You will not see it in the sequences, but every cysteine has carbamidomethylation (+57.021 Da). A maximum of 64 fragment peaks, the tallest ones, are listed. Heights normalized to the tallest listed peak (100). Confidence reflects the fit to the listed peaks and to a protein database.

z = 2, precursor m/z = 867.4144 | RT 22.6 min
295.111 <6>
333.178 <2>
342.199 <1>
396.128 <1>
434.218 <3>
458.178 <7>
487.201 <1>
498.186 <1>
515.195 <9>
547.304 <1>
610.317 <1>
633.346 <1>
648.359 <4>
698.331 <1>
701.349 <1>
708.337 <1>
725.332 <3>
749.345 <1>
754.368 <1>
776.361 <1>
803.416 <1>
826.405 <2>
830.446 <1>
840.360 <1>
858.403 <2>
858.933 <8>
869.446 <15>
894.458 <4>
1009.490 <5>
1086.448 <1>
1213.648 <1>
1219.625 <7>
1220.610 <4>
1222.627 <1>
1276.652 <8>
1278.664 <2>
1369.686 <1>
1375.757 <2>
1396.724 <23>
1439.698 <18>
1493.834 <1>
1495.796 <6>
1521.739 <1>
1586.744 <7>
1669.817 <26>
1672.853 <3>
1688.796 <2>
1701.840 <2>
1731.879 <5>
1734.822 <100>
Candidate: FM(ox)YGPLDM(ox)VTLTGEK
Est. probability: 99%
Calculated monoisotopic mass: 1732.8052 Da | Explained intensity: 30% | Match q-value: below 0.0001 | Protein match: Membrane-associated phosphatidylinositol transfer protein 2 (Pitpnm2, Q6ZPQ6) | Order not shown by the fragments: P5-L6, M8-V9, G13-K15
Peaks accounted for:
mz,ion
333.178,y3
434.218,y4
547.304,y5
648.359,y6
894.458,y8
1009.490,y9
1219.625,y11
610.317,y11^2
1276.652,y12
1439.698,y13
1586.744,y14
295.111,b2
458.178,b3
515.195,b4
725.332,b6
840.360,b7
1086.448,b9
776.361,b7-CH4SO
487.201,a4
858.403,prec-H2O^2

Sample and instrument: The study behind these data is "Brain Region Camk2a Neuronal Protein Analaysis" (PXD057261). The biological source of the sample is Mus musculus. The sample: extract: BONCAT-labelled protein enrichment (DBCO beads). Protein cleavage by trypsin. Data were collected on timsTOF Pro.